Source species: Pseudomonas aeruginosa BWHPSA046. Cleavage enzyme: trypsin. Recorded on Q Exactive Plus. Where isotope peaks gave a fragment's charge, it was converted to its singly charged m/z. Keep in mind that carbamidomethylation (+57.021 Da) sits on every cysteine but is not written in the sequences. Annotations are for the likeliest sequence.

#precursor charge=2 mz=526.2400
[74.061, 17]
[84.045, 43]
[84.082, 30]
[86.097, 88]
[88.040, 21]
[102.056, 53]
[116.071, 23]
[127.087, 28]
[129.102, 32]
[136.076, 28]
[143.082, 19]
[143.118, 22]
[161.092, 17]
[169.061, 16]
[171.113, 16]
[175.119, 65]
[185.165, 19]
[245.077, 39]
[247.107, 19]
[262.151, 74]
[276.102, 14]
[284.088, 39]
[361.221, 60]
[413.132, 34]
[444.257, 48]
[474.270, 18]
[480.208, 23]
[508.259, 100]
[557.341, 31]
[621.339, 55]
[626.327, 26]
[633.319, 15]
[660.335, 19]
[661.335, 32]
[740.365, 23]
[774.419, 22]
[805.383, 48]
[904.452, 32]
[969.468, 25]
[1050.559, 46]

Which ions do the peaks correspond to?
175.119: y1, 262.151: y2, 361.221: y3, 508.259: y4, 621.339: y5, 444.257: y4-CH4SO, 557.341: y5-CH4SO, 169.061: b2-H2O, 284.088: b3-H2O, 413.132: b4-H2O, 102.056: a1, 245.077: int(DE), 84.045: imm E-H2O, 86.097: imm L/I, 88.040: imm D

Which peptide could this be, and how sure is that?
EGDELM(ox)VSR
Estimated confidence: 99%
Next best: none in contention

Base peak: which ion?
What appears at m/z 508.259 is y4, namely the last 4 residues (MVSR), charge 1+.

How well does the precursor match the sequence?
The computed m/z is 526.2399; the error is therefore +0.3 ppm.

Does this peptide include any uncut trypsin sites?
Missed sites: 0.